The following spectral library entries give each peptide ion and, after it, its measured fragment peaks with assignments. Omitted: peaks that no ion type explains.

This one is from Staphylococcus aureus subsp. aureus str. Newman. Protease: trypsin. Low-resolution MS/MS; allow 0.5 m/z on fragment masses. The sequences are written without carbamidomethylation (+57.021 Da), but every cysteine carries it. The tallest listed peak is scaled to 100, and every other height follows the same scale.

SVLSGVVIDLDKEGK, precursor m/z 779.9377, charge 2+
• 461.28 → 16 "y4+"
• 525.29 → 17 "b6-H2O+"
• 543.37 → 14 "b6+"
• 586.92 → 11 "y11++"
• 624.42 → 13 "b7-H2O+"
• 630.49 → 41 "y12++"
• 686.99 → 74 "y13++"
• 689.43 → 37 "y6+"
• 770.74 → 54 "p-H2O++"
• 804.46 → 46 "y7+"
• 870.49 → 9 "b9+"
• 917.54 → 75 "y8+"
• 918.59 → 11 "y8+ M+1"
• 998.69 → 12 "y9-H2O+"
• 1016.62 → 100 "y9+"
• 1017.64 → 19 "y9+ M+1"
• 1098.63 → 10 "b11+"
• 1115.73 → 25 "y10+"
• 1172.69 → 31 "y11+"
• 1259.77 → 30 "y12+"
• 1355.82 → 18 "b13+"
• 1372.91 → 10 "y13+"
Confidence: secure